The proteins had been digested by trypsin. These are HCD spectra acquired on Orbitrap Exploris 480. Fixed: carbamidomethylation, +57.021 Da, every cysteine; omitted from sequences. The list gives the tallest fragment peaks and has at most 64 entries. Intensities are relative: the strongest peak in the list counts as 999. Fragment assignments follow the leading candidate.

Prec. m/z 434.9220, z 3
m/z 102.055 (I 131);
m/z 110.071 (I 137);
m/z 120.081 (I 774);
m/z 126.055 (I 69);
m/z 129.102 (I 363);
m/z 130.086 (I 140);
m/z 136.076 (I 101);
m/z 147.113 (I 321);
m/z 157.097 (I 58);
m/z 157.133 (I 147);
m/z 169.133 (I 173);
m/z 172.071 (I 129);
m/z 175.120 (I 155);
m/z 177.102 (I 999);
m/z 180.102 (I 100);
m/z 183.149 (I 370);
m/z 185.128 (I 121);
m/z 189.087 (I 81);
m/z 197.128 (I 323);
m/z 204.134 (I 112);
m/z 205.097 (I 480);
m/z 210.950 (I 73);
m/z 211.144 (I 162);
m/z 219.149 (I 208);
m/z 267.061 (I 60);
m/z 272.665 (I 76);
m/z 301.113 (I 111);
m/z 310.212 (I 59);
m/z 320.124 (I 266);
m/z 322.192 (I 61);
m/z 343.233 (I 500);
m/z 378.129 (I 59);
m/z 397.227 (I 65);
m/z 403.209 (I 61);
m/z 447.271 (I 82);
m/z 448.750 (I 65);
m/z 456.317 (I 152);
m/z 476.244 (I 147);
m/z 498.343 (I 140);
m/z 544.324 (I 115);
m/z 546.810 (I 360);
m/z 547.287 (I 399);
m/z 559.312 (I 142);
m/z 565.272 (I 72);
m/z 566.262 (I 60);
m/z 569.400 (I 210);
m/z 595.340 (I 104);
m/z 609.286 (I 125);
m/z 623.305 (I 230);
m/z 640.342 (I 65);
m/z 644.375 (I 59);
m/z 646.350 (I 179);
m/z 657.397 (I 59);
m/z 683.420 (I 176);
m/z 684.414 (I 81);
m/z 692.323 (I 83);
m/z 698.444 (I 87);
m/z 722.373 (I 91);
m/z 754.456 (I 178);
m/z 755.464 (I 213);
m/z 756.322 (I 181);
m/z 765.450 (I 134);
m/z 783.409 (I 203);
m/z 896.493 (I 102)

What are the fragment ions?
y1 +K = 147.113 | y2 +G = 204.134 | y5 +GTN = 476.244 | y6 +A = 547.287 | y7 +V = 646.350 | y8 +H = 783.409 | y9 +I = 896.493 | y9^2+ = 448.750 | y11^2+ +PV = 546.810 | y12^2+ +P = 595.340 | y12^3+ = 397.227 | b2 +LP = 211.144 | y1-H2O = 129.102 | y1-NH3 = 130.086 | a2 = 183.149 | PVI internal = 310.212 | PVIH internal = 447.271 | PPVIH internal = 544.324 | imm. H = 110.071

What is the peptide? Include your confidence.
1. LPPVIHVAGTNGK - high
Looks chimeric with: NGEIIPVK (2+, m/z 435.26): b2 = 172.071 | b3 = 301.113 | y3 = 343.233 | y4 = 456.317 | y5 = 569.400 | y6 = 698.444 | y7 = 755.464